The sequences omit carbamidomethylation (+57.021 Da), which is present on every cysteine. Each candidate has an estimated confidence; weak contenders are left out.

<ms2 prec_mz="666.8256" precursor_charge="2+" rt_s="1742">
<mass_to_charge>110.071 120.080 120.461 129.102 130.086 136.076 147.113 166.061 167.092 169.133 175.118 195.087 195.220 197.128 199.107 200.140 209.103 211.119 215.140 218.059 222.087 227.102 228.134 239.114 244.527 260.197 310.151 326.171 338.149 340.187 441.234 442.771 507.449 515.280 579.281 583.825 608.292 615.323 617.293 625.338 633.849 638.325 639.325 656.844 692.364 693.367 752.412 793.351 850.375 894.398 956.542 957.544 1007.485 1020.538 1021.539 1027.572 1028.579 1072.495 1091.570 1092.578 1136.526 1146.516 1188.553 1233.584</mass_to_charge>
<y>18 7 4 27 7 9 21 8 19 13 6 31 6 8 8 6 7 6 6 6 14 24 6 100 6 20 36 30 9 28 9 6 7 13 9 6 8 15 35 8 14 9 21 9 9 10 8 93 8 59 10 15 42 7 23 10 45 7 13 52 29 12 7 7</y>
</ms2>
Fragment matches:
ion	m/z
y6	793.351
y7	894.398
y8	1007.485
y10++	617.293
b3	326.171
y9	1136.526
int. PEI	340.187
a2	169.133
int. PEIT	441.234
y2	338.149
y10-H2O++	608.292
b2	197.128
y10	1233.584
y1	175.118
Best candidate: VPEITPTQEM(+31.99)R, probable
Modified residues: dioxidation on M10
Molecular formula: C55H93N15O21S
Matched intensity: 33%
Bonds covered: 7 of 10

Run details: The sample originates from Prevotella intermedia ATCC 25611 = DSM 20706. Sample details: strain: ATCC 25611. Digestion of the proteins employed trypsin. Which instrument? Orbitrap Fusion Lumos.